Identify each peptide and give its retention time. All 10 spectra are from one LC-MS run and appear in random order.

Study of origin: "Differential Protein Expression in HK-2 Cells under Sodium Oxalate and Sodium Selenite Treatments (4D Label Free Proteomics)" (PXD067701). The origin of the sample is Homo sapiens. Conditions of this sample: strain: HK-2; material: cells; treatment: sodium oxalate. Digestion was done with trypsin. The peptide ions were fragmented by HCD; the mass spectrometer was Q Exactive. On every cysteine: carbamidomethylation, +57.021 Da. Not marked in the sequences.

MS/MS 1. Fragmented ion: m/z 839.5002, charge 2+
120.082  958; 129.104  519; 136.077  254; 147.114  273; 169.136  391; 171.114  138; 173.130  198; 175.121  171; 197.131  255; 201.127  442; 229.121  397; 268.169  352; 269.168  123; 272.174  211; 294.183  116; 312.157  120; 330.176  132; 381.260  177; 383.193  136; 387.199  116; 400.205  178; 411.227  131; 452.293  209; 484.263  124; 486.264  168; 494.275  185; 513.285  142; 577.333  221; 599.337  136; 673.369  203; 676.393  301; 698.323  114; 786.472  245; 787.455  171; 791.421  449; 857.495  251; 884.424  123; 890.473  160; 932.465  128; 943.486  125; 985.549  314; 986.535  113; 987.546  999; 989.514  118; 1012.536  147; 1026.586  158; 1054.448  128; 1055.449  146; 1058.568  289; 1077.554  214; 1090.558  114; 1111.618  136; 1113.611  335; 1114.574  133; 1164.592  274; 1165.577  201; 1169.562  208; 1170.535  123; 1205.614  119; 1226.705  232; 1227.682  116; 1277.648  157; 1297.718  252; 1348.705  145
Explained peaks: y1 +R (175.12), y6 (673.37), y8 +AL (857.50), y9 +Q (985.55), y10 +Q (1113.61), y11 +L (1226.71), y12 +A (1297.72), b2 +PV (197.13), b3 +A (268.17), b4 +L (381.26), b5 +A (452.29), a2 (169.14)
Candidates:
#1 PVALALQQALGQELAR | very strong
Elution time: 102.9 minutes

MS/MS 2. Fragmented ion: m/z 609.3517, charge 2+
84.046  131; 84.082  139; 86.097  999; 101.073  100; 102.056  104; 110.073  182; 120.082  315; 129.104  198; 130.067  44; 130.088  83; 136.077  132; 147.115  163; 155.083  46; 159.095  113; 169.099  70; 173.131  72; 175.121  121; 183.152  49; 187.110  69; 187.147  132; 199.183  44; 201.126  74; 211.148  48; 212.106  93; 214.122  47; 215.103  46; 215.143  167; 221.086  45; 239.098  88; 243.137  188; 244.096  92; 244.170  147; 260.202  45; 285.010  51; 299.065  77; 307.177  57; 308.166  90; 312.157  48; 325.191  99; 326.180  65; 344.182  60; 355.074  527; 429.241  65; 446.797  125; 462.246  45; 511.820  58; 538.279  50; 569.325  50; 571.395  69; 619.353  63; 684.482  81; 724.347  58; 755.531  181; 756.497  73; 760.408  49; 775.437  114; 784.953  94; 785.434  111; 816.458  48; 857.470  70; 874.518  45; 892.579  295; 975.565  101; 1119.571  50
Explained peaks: y1 +K (147.12), y2 +P (244.17), y5 +FEV (619.35), y7 +GV (775.44), y8 +V (874.52), y9 +T (975.57), b2 +LE (243.14), b3 +T (344.18), y1-H2O (129.10), y1-NH3 (130.09), y8-NH3²⁺ (429.24), b3-H2O (326.18), a2 (215.14), E-H2O immonium (84.05), K-NH3 immonium (84.08), L/I immonium (86.10), E immonium (102.06), F immonium (120.08)
Candidates:
#1 LETVGVFEVPK | very strong
Elution time: 65.8 minutes

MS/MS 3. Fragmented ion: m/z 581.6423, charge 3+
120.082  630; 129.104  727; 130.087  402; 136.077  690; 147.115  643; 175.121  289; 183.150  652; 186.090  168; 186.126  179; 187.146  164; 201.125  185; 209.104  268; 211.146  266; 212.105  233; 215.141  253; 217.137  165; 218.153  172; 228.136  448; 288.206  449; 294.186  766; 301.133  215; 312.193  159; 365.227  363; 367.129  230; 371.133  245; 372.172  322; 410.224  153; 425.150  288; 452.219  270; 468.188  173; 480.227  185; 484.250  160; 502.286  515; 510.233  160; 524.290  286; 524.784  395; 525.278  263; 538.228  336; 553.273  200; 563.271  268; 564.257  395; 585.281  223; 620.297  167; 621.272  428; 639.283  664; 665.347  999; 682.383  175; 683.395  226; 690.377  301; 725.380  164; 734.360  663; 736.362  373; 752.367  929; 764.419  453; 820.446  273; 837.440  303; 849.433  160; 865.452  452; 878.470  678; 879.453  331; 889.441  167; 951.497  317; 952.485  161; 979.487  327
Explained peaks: y1 +K (147.12), y2 +F (294.19), y3 +A (365.23), y4 +H (502.29), y5 +Y (665.35), y6 +V (764.42), y7 +N (878.47), y13³⁺ (524.29), b4 (425.15), b5 +L (538.23), b6 +T (639.28), b7 +L (752.37), b8 +L (865.45), b9 +N (979.49), b13²⁺ (725.38), y1-H2O (129.10), y1-NH3 (130.09), b6-H2O (621.27), b7-H2O (734.36), a9 (951.50), internal LT-CO (187.15), internal LT (215.14), internal LN (228.14), internal YH (301.13), internal YHA (372.17), F immonium (120.08), Y immonium (136.08)
Candidates:
#1 DGDHLTLLNVYHAFK | very strong
Elution time: 74.5 minutes

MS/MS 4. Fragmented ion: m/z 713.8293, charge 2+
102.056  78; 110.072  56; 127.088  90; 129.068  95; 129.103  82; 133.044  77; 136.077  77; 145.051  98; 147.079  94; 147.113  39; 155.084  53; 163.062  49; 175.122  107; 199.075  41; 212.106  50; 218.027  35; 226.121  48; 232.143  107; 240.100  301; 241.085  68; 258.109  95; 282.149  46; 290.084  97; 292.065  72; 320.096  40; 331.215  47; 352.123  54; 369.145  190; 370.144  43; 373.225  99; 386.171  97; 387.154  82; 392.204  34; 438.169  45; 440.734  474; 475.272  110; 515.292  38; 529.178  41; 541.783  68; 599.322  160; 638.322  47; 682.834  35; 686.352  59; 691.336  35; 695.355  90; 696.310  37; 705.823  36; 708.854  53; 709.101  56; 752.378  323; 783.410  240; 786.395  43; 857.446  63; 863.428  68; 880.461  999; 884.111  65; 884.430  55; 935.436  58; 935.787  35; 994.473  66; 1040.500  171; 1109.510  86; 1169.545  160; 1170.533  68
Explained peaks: y1 +R (175.12), y3 +PT (373.23), y5 +PE (599.32), y6 +S (686.35), y7 +P (783.41), y7²⁺ (392.20), y8 +P (880.46), y8²⁺ (440.73), y9 +C (1040.50), y10 +E (1169.55), b2 +EQ (258.11), b3 +E (387.15), y8-NH3 (863.43), b2-H2O (240.10), b2-NH3 (241.09), b3-H2O (369.15), b4-H2O (529.18), a1 (102.06), internal PPS (282.15), internal EC (290.08), C(cam) immonium (133.04)
Candidates:
#1 EQECPPSPEPTR | very strong
Elution time: 16.7 minutes

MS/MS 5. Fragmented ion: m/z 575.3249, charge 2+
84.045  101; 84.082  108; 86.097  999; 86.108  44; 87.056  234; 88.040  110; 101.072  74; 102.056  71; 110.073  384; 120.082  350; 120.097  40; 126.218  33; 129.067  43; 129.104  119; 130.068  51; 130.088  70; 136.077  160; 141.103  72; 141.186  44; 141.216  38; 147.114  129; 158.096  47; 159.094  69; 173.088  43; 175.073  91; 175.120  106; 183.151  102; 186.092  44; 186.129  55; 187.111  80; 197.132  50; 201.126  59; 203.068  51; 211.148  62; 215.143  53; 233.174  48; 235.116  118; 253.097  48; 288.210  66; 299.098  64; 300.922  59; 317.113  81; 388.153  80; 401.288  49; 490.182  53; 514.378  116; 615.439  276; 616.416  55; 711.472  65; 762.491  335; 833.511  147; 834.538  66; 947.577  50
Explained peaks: y1 +R (175.12), y2 +L (288.21), y3 +L (401.29), y4 +L (514.38), y6 +FT (762.49), y7 +A (833.51), y8 +N (947.58), b2 +DS (203.07), b3 +N (317.11), b4 +A (388.15), y1-NH3 (158.10), b3-H2O (299.10), a1 (88.04), a2 (175.07), internal TL (215.14), L/I immonium (86.10), N immonium (87.06), F immonium (120.08)
Candidates:
#1 DSNAFTLLLR | very strong
Elution time: 100.2 minutes

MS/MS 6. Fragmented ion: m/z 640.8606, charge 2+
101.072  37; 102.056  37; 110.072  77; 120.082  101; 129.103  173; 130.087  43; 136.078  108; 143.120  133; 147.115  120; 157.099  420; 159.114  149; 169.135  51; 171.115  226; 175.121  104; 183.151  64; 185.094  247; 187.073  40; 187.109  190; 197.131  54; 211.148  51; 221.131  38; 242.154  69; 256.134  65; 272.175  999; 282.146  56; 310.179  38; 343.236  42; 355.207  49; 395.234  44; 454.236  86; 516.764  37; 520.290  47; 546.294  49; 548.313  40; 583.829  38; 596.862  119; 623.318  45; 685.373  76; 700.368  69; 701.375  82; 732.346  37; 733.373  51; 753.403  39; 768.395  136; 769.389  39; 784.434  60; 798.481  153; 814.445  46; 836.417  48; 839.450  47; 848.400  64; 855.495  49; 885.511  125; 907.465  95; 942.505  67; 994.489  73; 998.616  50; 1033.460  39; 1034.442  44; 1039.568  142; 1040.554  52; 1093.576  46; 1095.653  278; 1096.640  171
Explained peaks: y1 +R (175.12), y2 +P (272.18), y6 (685.37), y7 +V (784.43), y9 +SA (942.51), y10 +P (1039.57), y10²⁺ (520.29), b2 +AV (171.12), b3 +A (242.15), y11-NH3 (1093.58), a2 (143.12), internal APS (256.13)
Candidates:
#1 AVAPSAVNLADPR | very strong
Elution time: 30.1 minutes

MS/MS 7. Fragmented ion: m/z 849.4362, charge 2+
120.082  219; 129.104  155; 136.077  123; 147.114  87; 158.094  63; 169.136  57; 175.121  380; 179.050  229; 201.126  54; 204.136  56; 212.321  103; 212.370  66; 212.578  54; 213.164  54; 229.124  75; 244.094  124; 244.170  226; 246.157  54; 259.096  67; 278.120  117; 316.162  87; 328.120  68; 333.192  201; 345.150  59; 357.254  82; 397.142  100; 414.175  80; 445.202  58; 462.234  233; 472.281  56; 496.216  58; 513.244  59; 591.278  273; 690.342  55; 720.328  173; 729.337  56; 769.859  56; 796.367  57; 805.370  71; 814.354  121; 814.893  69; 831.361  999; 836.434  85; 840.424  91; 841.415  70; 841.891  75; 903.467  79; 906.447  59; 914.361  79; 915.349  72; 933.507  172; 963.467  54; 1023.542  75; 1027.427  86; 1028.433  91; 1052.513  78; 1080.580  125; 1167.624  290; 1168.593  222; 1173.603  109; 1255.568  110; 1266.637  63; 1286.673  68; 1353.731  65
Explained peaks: y1 +K (147.11), y2 +P (244.17), y3 +L (357.25), y4 +D (472.28), y8 (933.51), y9 +F (1080.58), y10 +S (1167.62), y12 +SV (1353.73), b2 +QD (244.09), b3 +T (345.15), y1-H2O (129.10), b3-NH3 (328.12), b5-H2O (513.24), prec-H2O²⁺ (840.42), F immonium (120.08), Y immonium (136.08)
Candidates:
#1 QDTSVSFGYQLDLPK | very strong
Elution time: 79.3 minutes

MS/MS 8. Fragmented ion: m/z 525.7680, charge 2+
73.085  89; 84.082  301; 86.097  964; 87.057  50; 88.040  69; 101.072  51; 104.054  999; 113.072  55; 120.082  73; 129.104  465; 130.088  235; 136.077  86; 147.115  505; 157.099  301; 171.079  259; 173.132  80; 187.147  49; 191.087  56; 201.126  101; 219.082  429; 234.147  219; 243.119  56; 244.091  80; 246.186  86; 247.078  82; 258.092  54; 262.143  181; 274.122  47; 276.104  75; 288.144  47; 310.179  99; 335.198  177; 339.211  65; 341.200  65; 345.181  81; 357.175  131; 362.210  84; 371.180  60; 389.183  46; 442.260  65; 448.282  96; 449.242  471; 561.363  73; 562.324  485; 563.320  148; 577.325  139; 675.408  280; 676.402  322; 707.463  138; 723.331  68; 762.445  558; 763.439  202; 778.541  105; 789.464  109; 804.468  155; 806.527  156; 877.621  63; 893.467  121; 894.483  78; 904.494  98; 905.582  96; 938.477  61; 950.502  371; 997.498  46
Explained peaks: y1 +K (147.12), y2 +S (234.15), y3 +T (335.20), y4 +I (448.28), y5 +I (561.36), b2 +DM (247.08), y1-H2O (129.10), y1-NH3 (130.09), a1 (88.04), a2 (219.08), K-NH3 immonium (84.08), L/I immonium (86.10), Q immonium (101.07), M immonium (104.05)
Candidates:
#1 DMDQIITSK | very strong
Elution time: 26.6 minutes

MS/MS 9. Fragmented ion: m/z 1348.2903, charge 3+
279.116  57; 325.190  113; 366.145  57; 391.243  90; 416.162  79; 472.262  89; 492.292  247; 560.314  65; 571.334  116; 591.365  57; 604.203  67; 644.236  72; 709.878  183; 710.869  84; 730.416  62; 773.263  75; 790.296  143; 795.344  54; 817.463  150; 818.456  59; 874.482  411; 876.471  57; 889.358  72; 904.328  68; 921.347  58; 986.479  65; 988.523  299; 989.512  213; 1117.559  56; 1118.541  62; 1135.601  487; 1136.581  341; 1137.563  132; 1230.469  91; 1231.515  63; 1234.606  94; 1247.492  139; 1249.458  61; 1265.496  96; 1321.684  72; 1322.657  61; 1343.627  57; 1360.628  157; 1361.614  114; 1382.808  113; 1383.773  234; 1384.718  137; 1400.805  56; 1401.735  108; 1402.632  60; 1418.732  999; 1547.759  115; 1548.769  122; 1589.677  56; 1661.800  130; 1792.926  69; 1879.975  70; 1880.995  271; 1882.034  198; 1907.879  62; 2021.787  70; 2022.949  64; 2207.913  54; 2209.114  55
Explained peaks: y3 +MLK (391.24), y4 +T (492.29), y5 +V (591.37), y7 +PE (817.46), y8 +G (874.48), y9 +N (988.52), y10 +F (1135.60), y12 +SV (1321.68), y13 +P (1418.73), y13²⁺ (709.88), y14 +E (1547.76), y15 +N (1661.80), y17 +DM (1907.88), b2 +MF (279.12), b3 +S (366.15), b5 +YD (644.24), b7 +NY (921.35), b11 (1265.50), b14 +PNL (1589.68), y10-H2O (1117.56), y10-NH3 (1118.54), y13-NH3 (1401.74), b7-NH3 (904.33), b11-H2O (1247.49), internal PNL (325.19), internal WND (416.16), internal PNLF (472.26), internal PNLFV (571.33), y14 iso1 (1548.77)
Candidates:
#1 MFSYDNYEGSAPNLFVWNDMNEPSVFNGPEVTMLK | very strong
Elution time: 141.7 minutes

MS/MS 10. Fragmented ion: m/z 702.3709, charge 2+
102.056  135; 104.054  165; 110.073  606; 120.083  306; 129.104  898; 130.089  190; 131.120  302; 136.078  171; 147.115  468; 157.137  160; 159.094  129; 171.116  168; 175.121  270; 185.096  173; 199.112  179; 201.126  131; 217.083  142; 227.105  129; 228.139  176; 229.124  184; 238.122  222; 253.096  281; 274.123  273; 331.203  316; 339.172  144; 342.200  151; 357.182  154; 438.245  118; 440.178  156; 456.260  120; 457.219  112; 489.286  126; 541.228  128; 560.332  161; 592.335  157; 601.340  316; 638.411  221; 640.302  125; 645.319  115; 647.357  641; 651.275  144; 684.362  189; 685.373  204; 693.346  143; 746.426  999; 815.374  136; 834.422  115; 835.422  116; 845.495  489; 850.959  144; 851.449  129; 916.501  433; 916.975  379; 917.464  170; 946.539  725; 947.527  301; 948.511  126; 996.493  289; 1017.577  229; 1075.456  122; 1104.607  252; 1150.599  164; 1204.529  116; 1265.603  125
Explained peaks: y1 +R (175.12), y4 +VQS (489.29), y6 +SA (647.36), y7 +V (746.43), y8 +V (845.50), y9 +T (946.54), y10 +A (1017.58), y11 +S (1104.61), y12²⁺ +P (601.34), y12-H2O²⁺ (592.34), b5-H2O (440.18), b6-H2O (541.23), b7-H2O (640.30), internal PSAT (357.18)
Candidates:
#1 DSPSATVVSAVQSR | very strong
Elution time: 27.1 minutes